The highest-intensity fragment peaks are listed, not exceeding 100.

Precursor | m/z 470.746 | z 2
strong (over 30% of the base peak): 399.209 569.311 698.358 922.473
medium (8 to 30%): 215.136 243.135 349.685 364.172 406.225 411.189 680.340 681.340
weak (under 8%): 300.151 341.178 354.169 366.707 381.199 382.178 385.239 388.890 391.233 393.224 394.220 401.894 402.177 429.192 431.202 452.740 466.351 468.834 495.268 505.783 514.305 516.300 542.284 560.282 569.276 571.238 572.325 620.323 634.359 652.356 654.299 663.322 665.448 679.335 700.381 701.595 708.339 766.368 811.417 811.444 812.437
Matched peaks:
  399.209 y3+
  569.311 y5+
  698.358 y6+
  349.685 y6++
  811.444 y7+
  406.225 y7++
  243.135 b2+
  429.192 b4+
  542.284 b5+
  679.335 b6+
  766.368 b7+
  381.199 y3-H2O+
  382.178 y3-NH3+
  495.268 y4-NH3+
  680.340 y6-H2O+
  681.340 y6-NH3+
  354.169 b3-H2O+
  411.189 b4-H2O+
  215.136 a2+
Possible identities:
* ELEGIHSR (99%)
Molecular formula: C39H65N13O14; Calculated mass: 939.4774 Da; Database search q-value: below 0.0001; Source protein: Glycine--tRNA ligase (glyQS, A0A1M5RV21); Location: 332-339; Protein's organism: Flavobacterium johnsoniae; Measured neutral mass: 939.477 Da; Order taken from the database: none

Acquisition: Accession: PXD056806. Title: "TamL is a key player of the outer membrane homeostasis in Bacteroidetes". Taxon: Flavobacterium johnsoniae. Experimental condition: medium: CYE medium. Digested with trypsin. Data were collected on timsTOF Pro.